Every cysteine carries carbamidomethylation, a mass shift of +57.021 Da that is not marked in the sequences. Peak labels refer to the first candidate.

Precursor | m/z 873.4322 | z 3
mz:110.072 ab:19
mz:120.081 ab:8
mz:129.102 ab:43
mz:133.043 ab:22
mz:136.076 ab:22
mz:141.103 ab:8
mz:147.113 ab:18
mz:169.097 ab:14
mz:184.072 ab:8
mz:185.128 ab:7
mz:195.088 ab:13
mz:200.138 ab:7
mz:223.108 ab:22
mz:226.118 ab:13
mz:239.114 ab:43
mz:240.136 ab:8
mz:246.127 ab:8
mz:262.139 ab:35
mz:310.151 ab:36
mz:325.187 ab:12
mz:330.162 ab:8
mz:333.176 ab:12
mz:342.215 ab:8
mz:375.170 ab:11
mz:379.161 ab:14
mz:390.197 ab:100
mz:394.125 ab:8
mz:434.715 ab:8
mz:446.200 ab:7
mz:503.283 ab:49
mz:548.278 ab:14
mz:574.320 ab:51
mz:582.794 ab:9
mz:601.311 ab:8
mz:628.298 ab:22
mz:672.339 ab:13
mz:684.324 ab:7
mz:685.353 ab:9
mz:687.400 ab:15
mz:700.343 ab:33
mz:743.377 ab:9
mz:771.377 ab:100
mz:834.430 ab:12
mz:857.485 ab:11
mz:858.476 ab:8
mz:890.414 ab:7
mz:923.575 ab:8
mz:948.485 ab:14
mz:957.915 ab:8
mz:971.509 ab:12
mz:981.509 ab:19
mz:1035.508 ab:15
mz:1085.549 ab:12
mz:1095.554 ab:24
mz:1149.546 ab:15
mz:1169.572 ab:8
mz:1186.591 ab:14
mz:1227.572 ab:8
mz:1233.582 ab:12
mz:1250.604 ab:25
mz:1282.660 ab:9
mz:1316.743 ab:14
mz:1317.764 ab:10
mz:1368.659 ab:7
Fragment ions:
  390.197 y4
  771.377 b7
  574.320 y6
  503.283 y5
  129.102 y1-H2O
  262.139 y2
  700.343 b6
  1250.604 y12
  1095.554 b10
  133.043 C(cam) immonium
  628.298 b11++
  136.076 Y immonium
  223.108 a2
  110.072 H immonium
  981.509 b9
  147.113 y1
  1035.508 y10
  1149.546 y11
  687.400 y7
  169.097 AP internal
  379.161 b3
  548.278 b10++
  948.485 y9
  1233.582 y12-NH3
  971.509 y10-CH4SO
  325.187 PLN internal
  1085.549 y11-CH4SO
  333.176 y3
  834.430 y8
  375.170 CLT internal
  743.377 a7
  434.715 b8++
  240.136 AAP internal
  1227.572 b23-H2O++
  141.103 AP-CO internal
  957.915 b17-NH3++
  1368.659 b12
  185.128 IA internal
Rank 1: SYQLHAAPLNCLTNSNM(ox)IAIGADK, 99%
Chemical formula: C111H180N32O37S2
Mass error: +4.5 ppm
Bond coverage: 19 of 23
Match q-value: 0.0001
Measured neutral mass: 2617.275 Da
Order taken from the database: S1-Q3, L4-A6

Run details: Protease: trypsin. The instrument was Q Exactive, and the fragmentation method was HCD.